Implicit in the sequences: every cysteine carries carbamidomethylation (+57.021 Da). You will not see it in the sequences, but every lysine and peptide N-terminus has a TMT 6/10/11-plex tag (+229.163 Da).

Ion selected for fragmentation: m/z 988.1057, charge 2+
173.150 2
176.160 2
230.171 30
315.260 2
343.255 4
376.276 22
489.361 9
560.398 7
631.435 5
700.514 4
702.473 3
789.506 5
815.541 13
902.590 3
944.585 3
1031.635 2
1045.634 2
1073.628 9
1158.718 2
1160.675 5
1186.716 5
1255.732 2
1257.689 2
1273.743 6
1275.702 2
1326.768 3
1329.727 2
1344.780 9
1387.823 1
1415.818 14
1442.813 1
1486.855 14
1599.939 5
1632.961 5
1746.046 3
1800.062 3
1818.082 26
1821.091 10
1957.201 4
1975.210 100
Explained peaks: tag ion = 230.171 | a1 = 315.260 | b1 = 343.255 | y1 = 376.276 | y2 = 489.361 | y3 = 560.398 | y4 = 631.435 | b2 = 700.514 | y5 = 702.473 | y6 = 789.506 | b3 = 815.541 | y7 = 902.590 | b4 = 944.585 | y8 = 1031.635 | a5 = 1045.634 | b5 = 1073.628 | a6 = 1158.718 | y9 = 1160.675 | b6 = 1186.716 | b7-18 = 1255.732 | y10-18 = 1257.689 | b7 = 1273.743 | y10 = 1275.702 | b8-18 = 1326.768 | b8 = 1344.780 | a9 = 1387.823 | b9 = 1415.818 | b10 = 1486.855 | b11 = 1599.939 | y11 = 1632.961 | precursor = 1975.210
Suggested sequence: LKDEEISAAAIK (99%)
Monoisotopic mass: 1974.1970 Da; Precursor mass error: -0.1 ppm; Explained intensity: 85%; Source protein: Rho-associated protein kinase 2 (ROCK2, O75116); Protein's organism: Homo sapiens

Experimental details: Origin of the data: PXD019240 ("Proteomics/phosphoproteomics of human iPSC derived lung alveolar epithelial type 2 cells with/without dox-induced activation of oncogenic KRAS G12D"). The sample derives from Homo sapiens. Sample conditions: strain: iPSC line with NKX2-1 GFP and SFTPC tdTomato reporters; material: iPSC-derived alveolar epithelial type 2 cells; genotype: doxycycline-inducible KRAS G12D in AAVS1; extract: whole proteome; tmt mix: doxycycline vs vehicle. Digestion: trypsin. These spectra were measured on Q Exactive HF-X. Where isotope peaks gave a fragment's charge, it was converted to its singly charged m/z.